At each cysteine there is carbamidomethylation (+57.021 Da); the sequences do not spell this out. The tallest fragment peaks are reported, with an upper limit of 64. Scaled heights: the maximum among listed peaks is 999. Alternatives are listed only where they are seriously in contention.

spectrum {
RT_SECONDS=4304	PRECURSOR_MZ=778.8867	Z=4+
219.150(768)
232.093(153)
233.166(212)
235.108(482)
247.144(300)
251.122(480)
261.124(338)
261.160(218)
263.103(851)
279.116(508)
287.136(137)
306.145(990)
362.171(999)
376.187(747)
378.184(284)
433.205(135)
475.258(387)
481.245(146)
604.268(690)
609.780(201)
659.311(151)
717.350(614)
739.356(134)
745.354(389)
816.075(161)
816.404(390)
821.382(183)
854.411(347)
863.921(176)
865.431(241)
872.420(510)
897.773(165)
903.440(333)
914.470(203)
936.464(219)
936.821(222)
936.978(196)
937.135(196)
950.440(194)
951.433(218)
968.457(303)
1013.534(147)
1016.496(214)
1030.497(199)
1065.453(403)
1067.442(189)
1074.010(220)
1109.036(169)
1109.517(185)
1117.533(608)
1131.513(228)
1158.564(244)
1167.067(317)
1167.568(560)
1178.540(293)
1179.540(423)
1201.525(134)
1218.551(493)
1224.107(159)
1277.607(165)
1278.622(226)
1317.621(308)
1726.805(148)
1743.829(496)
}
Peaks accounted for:
- y4, 433.21
- y6 +GN, 604.27
- y7 +L, 717.35
- y8 +H, 854.41
- y9 +N, 968.46
- y10 +Y, 1131.51
- y11 +S, 1218.55
- y11^2, 609.78
- y12 +V, 1317.62
- y12^2, 659.31
- y16, 1743.83
- y16^2, 872.42
- y17^2 +K, 936.46
- y19^2 +GM, 1030.50
- y20^2 +S, 1074.01
- y21^2 +S, 1117.53
- y21^3, 745.35
- y22^2 +V, 1167.07
- y23^3 +L, 816.08
- y25^3 +DF, 903.44
- b3 +SAF, 306.15
- y9-H2O, 950.44
- y9-NH3, 951.43
- y11-NH3, 1201.53
- y16-NH3, 1726.81
- y22-NH3^2, 1158.56
- internal FV-CO, 219.15
- internal SSG, 232.09
- internal FL-CO, 233.17
- internal DF-CO, 235.11
- internal FV, 247.14
- internal FL, 261.16
- internal DF, 263.10
- internal FVD, 362.17
- internal DFL, 376.19
- internal VDFL, 475.26
- y23^3 isotope, 816.40
- y22^2 isotope, 1167.57
Putative IDs:
* SAFVDFLVSSGMKPESIVSYNHLGNNDGK [confident, 99%]
Mods: none; Monoisotopic mass: 3111.4971 Da; Explained intensity: 71%; Residues the ladder does not order: S1-F3, D5-F6, G11-M12, P14-I17, G24-N25, N26-K29
Likely also present: MFVLDEADEMLSR, charge 2, m/z 778.36; its peaks: b2 279.12, b3 378.18, y7 821.38, y9 1065.45, y10 1178.54, y11 1277.61

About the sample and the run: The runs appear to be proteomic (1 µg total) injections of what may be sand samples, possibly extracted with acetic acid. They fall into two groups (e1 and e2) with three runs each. Digest: trypsin. Precursor fragmentation: HCD.